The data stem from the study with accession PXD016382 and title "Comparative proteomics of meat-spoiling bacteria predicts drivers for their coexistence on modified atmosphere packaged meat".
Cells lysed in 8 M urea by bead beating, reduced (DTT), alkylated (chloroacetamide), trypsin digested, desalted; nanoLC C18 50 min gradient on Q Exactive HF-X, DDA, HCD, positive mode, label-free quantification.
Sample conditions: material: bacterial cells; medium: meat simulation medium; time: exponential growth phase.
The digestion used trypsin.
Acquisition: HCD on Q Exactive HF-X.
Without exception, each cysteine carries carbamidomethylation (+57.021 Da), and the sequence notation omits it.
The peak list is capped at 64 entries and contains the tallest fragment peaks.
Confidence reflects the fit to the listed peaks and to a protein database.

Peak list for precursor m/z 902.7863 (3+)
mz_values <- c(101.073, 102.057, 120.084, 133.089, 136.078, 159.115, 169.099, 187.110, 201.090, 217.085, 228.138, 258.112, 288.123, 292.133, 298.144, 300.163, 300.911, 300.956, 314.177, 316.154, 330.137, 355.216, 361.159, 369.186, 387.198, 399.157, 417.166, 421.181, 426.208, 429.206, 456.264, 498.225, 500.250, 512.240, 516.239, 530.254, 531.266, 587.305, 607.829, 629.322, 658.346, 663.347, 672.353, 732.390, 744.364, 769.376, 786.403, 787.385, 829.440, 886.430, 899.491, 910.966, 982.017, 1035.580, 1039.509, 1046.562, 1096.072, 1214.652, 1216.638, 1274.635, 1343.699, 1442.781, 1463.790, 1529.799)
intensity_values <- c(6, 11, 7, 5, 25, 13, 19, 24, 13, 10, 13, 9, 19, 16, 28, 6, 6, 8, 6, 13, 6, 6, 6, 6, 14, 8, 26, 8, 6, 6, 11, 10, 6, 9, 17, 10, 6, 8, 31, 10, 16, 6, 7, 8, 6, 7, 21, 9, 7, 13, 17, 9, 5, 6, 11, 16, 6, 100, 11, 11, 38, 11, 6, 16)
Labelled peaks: 101.073 = imm Q, 102.057 = imm E, 120.084 = imm F, 136.078 = imm Y, 159.115 = a2, 169.099 = b2-H2O, 187.110 = b2, 201.090 = int(EA), 217.085 = int(SE), 258.112 = int(DAA), 288.123 = int(SEA), 292.133 = int(YQ), 298.144 = b3-H2O, 314.177 = int(AEI), 316.154 = b3, 330.137 = int(EAE), 355.216 = y3, 369.186 = b4-H2O, 417.166 = int(SEAE), 421.181 = int(DAAY), 429.206 = int(AEID), 456.264 = y4, 498.225 = b5-H2O, 516.239 = b5, 587.305 = y5, 607.829 = y11^2+, 629.322 = b6, 658.346 = y6, 663.347 = y12-H2O^2+, 672.353 = y12^2+, 769.376 = y7-NH3, 786.403 = y7, 829.440 = y15^2+, 886.430 = b9, 899.491 = y8, 910.966 = y16^2+, 1039.509 = y19^2+, 1046.562 = y9, 1096.072 = y20^2+, 1214.652 = y11, 1343.699 = y12, 1529.799 = y14
Candidate peptides:
* VSEAEIDAAYQSVEPAFIQAMTHAK | firm, 99%
Modifications: none
Theoretical neutral mass: 2705.3007 Da
Error: +13.4 ppm
Intensity explained: 79%
Source protein: Histidinol dehydrogenase (hisD, A0A1D2LKB4)
Neutral mass: 2705.337 Da